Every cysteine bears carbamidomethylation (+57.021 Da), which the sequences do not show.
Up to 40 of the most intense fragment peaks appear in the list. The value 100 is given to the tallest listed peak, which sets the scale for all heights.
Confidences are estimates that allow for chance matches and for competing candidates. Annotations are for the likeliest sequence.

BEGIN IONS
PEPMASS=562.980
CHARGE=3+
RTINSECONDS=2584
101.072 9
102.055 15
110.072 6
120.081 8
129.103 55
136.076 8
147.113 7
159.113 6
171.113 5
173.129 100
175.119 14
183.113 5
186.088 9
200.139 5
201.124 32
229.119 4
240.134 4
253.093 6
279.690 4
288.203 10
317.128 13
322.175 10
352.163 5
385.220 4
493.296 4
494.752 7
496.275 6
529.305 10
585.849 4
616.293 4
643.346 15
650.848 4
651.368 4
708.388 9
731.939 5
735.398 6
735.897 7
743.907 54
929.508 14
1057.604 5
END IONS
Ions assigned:
- y1, 175.119
- y2, 288.203
- y5, 643.346
- y5++, 322.175
- y8, 929.508
- y9, 1057.604
- y9++, 529.305
- y10++, 585.849
- y11++, 651.368
- y12++, 708.388
- y13++, 743.907
- y13+++, 496.275
- b2, 201.124
- y13-NH3++, 735.398
- b2-H2O, 183.113
- a2, 173.129
- int(VA), 171.113
- int(AN), 186.088
- int(ANM), 317.128
- imm E, 102.055
- y13-NH3++ isotope, 735.897
Proposed sequence: TVANMIKGKTPEEIR
Conf.: very high, 99%
Alternatives: none close
Mods: none; Molecular formula: C72H127N21O23S; Backbone bonds with an ion: 9 of 14; Source protein: S-phase kinase-associated protein 1 (SKP1, P63208); Organism: Homo sapiens; Stretches of unproven order: T1-V2, G8-T10, P11-E13

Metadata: The sample was obtained from Homo sapiens. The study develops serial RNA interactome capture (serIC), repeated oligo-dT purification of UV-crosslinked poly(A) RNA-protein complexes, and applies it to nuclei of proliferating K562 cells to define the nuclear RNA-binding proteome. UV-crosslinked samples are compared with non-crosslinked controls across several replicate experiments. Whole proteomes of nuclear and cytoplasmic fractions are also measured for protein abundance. Experimental condition: strain: K562; material: cytoplasmic fraction; extract: total protein; method: nanoLC-MS/MS Q Exactive Plus, data-dependent. Protein digestion was performed with trypsin. Precursors were fragmented using HCD.